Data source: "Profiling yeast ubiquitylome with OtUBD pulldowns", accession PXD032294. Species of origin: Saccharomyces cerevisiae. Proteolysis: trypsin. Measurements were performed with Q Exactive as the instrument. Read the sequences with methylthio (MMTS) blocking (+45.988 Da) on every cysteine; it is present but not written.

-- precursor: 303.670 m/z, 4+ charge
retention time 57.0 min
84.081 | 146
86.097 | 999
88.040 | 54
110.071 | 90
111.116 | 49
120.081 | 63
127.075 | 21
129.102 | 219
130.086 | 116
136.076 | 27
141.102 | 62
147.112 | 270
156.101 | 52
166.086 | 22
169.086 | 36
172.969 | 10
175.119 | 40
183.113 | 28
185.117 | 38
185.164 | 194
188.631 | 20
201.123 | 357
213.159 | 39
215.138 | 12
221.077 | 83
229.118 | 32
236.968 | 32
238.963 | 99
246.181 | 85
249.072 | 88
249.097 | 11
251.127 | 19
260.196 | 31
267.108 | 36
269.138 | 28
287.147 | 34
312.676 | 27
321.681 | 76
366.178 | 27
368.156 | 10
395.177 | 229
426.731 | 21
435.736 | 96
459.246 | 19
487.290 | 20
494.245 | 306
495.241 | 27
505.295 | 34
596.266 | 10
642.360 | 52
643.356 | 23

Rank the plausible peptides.
DIIDIHETKK (98%)

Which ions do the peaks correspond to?
84.081 = imm K-NH3, 86.097 = imm L/I, 88.040 = a1, 110.071 = imm H, 129.102 = y1-H2O, 130.086 = y1-NH3, 147.112 = y1, 188.631 = y3++, 201.123 = a2, 229.118 = b2, 249.097 = internal-HE-H2O, 267.108 = internal-HE, 312.676 = y5-H2O++, 321.681 = y5++, 366.178 = internal-DIH, 368.156 = internal-HET, 426.731 = y7-H2O++, 435.736 = y7++, 487.290 = y4-H2O, 505.295 = y4, 642.360 = y5

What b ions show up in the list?
b2.

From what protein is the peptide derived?
Long-chain-fatty-acid--CoA ligase 4 (FAA4, P47912), residues 63 to 72.